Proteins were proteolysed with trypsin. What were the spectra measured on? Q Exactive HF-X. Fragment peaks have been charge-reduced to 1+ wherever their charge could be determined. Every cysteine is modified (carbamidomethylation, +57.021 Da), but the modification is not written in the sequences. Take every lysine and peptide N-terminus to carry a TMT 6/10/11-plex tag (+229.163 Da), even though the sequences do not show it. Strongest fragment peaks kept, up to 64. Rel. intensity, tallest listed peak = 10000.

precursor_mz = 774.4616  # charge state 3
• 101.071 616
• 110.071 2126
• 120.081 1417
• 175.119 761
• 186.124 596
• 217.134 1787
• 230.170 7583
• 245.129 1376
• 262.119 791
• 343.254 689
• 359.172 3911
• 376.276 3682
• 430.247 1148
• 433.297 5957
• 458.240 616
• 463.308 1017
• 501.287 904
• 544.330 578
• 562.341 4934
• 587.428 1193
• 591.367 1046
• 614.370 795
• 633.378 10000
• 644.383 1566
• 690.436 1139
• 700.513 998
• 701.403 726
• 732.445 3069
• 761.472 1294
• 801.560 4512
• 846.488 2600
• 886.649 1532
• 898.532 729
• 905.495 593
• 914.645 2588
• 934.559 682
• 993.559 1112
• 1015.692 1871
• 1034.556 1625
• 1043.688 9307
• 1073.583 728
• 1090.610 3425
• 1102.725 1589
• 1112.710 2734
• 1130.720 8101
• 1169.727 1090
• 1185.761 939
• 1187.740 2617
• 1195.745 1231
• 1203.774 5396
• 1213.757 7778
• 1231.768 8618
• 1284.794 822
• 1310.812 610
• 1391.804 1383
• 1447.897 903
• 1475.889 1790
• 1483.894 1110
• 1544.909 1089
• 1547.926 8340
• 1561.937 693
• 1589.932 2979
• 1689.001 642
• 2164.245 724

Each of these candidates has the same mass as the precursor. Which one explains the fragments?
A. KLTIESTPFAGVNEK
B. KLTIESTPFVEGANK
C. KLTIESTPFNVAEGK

C

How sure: 99%
Assignments:
  376.276 y1+ +K
  433.297 y2+ +G
  562.341 y3+ +E
  633.378 y4+ +A
  732.445 y5+ +V
  846.488 y6+ +N
  993.559 y7+ +F
  1090.610 y8+ +P
  587.428 b1+ +K
  700.513 b2+ +L
  801.560 b3+ +T
  914.645 b4+ +I
  1043.688 b5+ +E
  1130.720 b6+ +S
  1231.768 b7+ +T
  1475.889 b9+ +PF
  1589.932 b10+ +N
  1689.001 b11+ +V
  544.330 y3-H2O+
  1073.583 y8-NH3+
  1112.710 b6-H2O+
  1213.757 b7-H2O+
  1310.812 b8-H2O+
  886.649 a4+
  1015.692 a5+
  1102.725 a6+
  1203.774 a7+
  1447.897 a9+
  1561.937 a10+
  217.134 internal PF-CO
  245.129 internal PF
  262.119 internal FN
  359.172 internal PFN
  458.240 internal PFNV
  120.081 imm F
  230.170 tag ion